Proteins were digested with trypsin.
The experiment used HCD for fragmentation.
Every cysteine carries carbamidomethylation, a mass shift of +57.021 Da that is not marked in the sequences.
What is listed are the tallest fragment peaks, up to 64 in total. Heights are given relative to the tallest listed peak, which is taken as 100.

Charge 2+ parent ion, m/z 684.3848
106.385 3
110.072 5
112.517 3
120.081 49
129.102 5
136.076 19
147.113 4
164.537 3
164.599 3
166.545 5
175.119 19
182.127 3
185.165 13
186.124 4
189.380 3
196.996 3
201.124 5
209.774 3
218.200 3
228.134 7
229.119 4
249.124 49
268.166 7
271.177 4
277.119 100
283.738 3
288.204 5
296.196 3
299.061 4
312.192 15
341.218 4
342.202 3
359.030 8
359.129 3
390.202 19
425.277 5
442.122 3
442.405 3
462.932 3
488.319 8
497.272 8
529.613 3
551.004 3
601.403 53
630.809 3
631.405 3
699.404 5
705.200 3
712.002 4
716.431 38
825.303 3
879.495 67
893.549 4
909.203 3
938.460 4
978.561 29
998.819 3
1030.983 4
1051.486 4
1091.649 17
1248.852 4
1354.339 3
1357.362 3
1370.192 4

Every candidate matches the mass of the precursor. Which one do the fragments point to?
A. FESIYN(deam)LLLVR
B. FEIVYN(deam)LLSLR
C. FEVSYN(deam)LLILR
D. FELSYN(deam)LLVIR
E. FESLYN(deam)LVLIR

Answer: B (FEIVYN(deam)LLSLR). Number of matched b and y ions: 3 for A, 10 for B, 4 for C, 6 for D and 4 for E.

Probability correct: 0.99
Labelled peaks:
mz,ion
277.119,b2
879.495,y7
601.403,y5
249.124,a2
120.081,F immonium
716.431,y6
978.561,y8
175.119,y1
136.076,Y immonium
390.202,b3
1091.649,y9
488.319,y4
201.124,LS internal
699.404,y6-NH3
288.204,y2
229.119,N(deam)L internal
271.177,y2-NH3
342.202,EIV internal